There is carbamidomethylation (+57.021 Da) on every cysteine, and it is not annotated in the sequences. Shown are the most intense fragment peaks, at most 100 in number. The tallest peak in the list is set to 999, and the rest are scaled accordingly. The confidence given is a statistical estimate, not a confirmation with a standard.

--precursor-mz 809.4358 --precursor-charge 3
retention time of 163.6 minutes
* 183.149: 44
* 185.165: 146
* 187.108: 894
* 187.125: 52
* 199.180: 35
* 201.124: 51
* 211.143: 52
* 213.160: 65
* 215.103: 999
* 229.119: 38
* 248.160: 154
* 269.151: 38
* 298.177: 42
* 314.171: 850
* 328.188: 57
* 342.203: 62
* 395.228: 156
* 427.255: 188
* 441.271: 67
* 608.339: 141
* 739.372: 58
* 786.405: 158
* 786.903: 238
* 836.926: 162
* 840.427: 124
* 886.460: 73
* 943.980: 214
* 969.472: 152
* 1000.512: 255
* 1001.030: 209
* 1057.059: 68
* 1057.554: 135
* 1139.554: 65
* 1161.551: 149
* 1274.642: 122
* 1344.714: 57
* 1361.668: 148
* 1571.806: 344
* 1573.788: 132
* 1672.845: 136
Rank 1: unidentified
Precursor neutral mass: 2425.286 Da

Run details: Species: Streptococcus mutans serotype C. The sample: material: cytoplasmic membrane; medium: Terleckyj defined medium; genotype: sfp deletion. Protease: trypsin. The peptides were measured on Q Exactive HF.